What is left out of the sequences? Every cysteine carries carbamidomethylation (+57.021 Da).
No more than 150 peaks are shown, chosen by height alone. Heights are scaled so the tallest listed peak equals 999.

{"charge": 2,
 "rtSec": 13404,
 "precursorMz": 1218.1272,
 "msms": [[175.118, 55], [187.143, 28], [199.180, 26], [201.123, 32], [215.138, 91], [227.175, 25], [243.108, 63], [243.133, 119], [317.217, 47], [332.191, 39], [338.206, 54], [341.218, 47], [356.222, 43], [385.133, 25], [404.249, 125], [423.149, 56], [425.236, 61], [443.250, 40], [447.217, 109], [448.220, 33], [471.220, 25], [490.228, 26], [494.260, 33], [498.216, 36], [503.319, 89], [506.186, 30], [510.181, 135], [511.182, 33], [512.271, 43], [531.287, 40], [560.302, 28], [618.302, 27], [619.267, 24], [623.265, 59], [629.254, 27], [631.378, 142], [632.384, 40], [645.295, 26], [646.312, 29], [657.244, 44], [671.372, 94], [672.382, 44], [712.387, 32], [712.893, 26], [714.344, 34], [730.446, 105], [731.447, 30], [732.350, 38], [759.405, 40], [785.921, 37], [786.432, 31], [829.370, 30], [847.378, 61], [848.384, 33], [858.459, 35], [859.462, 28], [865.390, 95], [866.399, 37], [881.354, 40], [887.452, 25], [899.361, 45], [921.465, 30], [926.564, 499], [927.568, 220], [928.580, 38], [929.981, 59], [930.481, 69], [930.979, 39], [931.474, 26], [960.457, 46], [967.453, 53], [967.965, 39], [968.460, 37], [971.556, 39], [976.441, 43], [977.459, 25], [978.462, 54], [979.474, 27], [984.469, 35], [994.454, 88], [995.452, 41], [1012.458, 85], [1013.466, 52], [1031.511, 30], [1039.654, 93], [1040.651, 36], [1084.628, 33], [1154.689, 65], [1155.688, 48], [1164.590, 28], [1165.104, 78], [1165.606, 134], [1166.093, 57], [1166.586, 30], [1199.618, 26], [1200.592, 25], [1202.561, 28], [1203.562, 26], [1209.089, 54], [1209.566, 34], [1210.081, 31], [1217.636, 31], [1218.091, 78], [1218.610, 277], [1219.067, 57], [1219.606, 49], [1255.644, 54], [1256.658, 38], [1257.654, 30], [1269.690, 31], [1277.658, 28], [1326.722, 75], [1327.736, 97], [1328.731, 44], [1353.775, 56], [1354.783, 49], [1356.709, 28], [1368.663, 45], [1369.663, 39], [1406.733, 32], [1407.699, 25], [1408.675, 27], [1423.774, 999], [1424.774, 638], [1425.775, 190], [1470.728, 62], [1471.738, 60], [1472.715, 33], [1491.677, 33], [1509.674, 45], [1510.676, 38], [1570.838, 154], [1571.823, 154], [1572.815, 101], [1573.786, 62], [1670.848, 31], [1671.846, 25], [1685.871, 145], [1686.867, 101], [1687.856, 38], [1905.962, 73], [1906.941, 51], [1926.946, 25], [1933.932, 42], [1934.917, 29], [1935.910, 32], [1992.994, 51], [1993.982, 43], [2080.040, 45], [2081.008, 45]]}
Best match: unassigned

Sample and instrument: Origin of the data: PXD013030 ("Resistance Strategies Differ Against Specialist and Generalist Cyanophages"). Conditions of this sample: organism: Synechococcus; treatment: cyanophage infection. Proteins were digested with trypsin. Setup: Q Exactive, HCD.